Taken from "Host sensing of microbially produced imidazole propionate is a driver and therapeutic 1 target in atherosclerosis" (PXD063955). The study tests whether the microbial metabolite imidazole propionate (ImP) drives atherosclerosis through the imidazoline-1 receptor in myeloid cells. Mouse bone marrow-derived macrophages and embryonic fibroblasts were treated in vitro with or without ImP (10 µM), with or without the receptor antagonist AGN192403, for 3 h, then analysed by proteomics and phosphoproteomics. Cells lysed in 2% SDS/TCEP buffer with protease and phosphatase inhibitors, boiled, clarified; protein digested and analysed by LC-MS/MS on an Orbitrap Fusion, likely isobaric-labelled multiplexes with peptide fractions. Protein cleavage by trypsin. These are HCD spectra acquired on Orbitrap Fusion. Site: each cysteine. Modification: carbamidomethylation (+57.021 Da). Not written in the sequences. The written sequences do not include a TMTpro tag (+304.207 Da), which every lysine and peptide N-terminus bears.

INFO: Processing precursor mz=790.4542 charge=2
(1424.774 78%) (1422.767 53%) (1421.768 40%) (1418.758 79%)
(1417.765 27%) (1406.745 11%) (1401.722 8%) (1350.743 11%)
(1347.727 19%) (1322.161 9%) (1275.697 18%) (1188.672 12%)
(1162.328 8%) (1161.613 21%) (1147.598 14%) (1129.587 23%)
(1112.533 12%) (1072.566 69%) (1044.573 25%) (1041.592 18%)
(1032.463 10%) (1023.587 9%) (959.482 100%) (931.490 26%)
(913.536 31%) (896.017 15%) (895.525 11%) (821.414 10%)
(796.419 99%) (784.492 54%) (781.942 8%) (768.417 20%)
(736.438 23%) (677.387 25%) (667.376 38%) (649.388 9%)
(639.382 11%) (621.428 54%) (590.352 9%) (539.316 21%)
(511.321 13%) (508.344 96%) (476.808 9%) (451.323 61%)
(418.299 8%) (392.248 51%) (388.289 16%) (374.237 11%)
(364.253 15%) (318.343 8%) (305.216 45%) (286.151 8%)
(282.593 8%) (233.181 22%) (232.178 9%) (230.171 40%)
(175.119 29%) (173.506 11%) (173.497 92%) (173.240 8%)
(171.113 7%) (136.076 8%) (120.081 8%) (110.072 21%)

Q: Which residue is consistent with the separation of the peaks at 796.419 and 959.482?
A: Measured gap 163.063 versus residue mass 163.063: a match to tyrosine (Y).

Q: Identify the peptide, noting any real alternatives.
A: SFQEYLGK
Match probability: 99%

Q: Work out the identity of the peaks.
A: 120.08 -> immonium F | 136.08 -> immonium Y | 171.11 -> internal LG | 305.22 -> whole tag | 364.25 -> a1 | 392.25 -> b1 | 451.32 -> y1 | 508.34 -> y2 | 511.32 -> a2 | 539.32 -> b2 | 621.43 -> y3 | 639.38 -> a3 | 667.38 -> b3 | 781.94 -> precursor-NH3++ | 784.49 -> y4 | 796.42 -> b4 | 895.53 -> y5-H2O | 913.54 -> y5 | 931.49 -> a5 | 959.48 -> b5 | 1023.59 -> y6-H2O | 1041.59 -> y6 | 1044.57 -> a6 | 1072.57 -> b6 | 1129.59 -> b7 | 1188.67 -> y7